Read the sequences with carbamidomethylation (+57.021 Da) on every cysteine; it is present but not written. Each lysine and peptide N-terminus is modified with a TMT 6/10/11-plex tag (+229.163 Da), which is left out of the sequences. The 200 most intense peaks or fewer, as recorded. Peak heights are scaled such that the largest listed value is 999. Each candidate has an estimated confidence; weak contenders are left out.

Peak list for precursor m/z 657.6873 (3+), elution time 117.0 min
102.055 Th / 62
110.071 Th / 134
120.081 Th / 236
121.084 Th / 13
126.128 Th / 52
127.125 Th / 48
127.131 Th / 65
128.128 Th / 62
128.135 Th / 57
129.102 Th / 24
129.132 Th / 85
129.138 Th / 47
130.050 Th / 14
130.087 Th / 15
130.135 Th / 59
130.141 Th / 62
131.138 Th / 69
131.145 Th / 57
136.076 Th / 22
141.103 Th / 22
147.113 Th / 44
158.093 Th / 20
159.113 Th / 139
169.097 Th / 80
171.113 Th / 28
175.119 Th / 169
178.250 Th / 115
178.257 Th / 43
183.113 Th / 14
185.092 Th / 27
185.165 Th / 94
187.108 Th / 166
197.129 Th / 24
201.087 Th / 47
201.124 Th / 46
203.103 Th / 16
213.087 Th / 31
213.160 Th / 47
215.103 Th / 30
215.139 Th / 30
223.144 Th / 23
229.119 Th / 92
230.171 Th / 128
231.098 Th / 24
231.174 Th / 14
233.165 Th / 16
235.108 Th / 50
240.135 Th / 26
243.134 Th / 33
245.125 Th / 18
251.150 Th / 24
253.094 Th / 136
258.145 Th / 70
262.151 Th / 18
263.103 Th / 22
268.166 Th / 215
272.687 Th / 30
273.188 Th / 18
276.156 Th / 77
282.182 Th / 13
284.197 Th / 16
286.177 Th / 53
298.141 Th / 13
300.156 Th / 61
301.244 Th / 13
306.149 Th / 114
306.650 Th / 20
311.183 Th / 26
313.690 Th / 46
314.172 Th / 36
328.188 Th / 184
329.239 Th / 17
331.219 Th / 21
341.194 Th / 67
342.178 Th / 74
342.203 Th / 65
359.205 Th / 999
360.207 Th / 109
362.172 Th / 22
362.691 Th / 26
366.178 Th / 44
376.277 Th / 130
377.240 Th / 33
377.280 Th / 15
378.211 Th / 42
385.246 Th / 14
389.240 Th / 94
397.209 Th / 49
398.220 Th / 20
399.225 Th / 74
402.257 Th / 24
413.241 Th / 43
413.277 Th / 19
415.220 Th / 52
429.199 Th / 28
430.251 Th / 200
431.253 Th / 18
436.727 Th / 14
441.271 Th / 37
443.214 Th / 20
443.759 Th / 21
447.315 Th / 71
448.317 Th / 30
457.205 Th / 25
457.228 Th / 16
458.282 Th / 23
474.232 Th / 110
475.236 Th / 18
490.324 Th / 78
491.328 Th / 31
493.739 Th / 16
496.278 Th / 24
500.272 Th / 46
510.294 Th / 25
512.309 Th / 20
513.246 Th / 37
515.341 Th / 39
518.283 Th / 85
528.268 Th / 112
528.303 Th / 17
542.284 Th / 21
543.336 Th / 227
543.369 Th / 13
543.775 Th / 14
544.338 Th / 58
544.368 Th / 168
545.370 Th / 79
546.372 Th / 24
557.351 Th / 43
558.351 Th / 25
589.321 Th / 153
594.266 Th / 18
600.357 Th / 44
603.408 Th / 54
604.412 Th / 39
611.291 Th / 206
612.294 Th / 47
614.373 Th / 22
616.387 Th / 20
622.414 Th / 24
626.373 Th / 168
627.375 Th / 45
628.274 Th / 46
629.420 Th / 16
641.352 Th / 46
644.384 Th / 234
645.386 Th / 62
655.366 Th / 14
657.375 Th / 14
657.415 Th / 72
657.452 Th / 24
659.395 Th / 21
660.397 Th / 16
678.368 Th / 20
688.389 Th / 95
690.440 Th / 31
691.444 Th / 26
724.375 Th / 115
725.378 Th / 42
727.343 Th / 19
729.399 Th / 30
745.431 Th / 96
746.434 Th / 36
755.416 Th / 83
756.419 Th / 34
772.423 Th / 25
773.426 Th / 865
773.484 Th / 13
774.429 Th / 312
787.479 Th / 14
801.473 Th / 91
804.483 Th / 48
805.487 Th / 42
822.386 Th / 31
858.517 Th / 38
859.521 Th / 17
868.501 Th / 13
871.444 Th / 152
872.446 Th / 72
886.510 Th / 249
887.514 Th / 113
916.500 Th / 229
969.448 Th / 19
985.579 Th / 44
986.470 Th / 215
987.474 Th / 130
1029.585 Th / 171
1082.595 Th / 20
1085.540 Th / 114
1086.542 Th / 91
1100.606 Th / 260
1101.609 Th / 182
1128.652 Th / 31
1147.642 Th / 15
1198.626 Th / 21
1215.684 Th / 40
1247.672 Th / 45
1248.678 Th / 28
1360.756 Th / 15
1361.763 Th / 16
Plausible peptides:
#1 EALTEIVDFLHDPSR [99%]
PTMs: only the fixed ones | Molecular formula: C85[13C]4H140N21[15N]O28 | Calculated mass: 1970.0312 Da | Error: +4.5 ppm | Explained intensity: 68% | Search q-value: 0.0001 | Protein: ATP-dependent zinc metalloprotease FtsH (ftsH, B8G231) | Residues: 178-192 | Precursor neutral mass: 1970.040 Da | Residues the ladder does not order: E1-A2
Identified fragments: Imm-E = 102.055; Imm-H = 110.071; Imm-F = 120.081; Imm-F 13C = 121.084; reporter ion = 126.128; reporter ion = 127.125; reporter ion = 127.131; reporter ion = 128.128; reporter ion = 128.135; reporter ion = 129.132; reporter ion = 129.138; reporter ion = 130.135; reporter ion = 130.141; reporter ion = 131.138; reporter ion = 131.145; y1-NH3 = 158.093; y1 = 175.119; int. PS = 185.092; int. IV-CO = 185.165; int. VD-CO = 187.108; int. LT-H2O = 197.129; int. TE-CO = 203.103; int. DP = 213.087; int. IV = 213.160; int. VD = 215.103; int. LT = 215.139; cleaved tag = 230.171; int. TE = 231.098; cleaved tag 13C = 231.174; int. DF-CO = 235.108; int. EI = 243.134; y2-NH3 = 245.125; int. LH = 251.150; int. HD = 253.094; y2 = 262.151; int. DF = 263.103; int. ALT-H2O = 268.166; int. ALT = 286.177; y5²⁺ = 306.149; y5²⁺ 13C = 306.650; int. IVD = 328.188; a1 = 331.219; y3-H2O = 341.194; y3-NH3 = 342.178; int. EIV = 342.203; y3 = 359.205; y3 13C = 360.207; int. VDF = 362.172; y6²⁺ = 362.691; int. LHD = 366.178; int. FLH = 398.220; a2 = 402.257; int. ALTE = 415.220; b2 = 430.251; b2 13C = 431.253; y4-NH3 = 457.205; int. EIVD = 457.228; y4 = 474.232; y4 13C = 475.236; y8²⁺ = 493.739; int. DFLH = 513.246; a3 = 515.341; b3 = 543.336; b3 13C = 544.338; y5-NH3 = 594.266; y5 = 611.291; y5 13C = 612.294; a4 = 616.387; b4-H2O = 626.373; b4-H2O 13C = 627.375; b4 = 644.384; b4 13C = 645.386; y6 = 724.375; y6 13C = 725.378; a5 = 745.431; a5 13C = 746.434; b5-H2O = 755.416; b5-H2O 13C = 756.419; b5 = 773.426; b5 13C = 774.429; a6 = 858.517; a6 13C = 859.521; b6-H2O = 868.501; y7 = 871.444; y7 13C = 872.446; b6 = 886.510; b6 13C = 887.514; y8-NH3 = 969.448; b7 = 985.579; y8 = 986.470; y8 13C = 987.474; b8-H2O = 1082.595; y9 = 1085.540; y9 13C = 1086.542; b8 = 1100.606; b8 13C = 1101.609; y10 = 1198.626; b9 = 1247.672; b9 13C = 1248.678; b10 = 1360.756; b10 13C = 1361.763

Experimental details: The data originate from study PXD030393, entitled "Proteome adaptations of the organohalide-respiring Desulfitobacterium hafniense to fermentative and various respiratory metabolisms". The sample analysed here came from Desulfitobacterium hafniense DCB-2. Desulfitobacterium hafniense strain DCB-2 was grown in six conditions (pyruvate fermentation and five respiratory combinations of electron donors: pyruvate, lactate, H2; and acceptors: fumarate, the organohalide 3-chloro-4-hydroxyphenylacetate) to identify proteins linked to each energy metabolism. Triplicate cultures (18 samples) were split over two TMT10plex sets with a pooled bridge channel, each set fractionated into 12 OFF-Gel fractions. The digest was prepared with trypsin. Mass spectrometer: Orbitrap Fusion Lumos. Fragmentation method: HCD.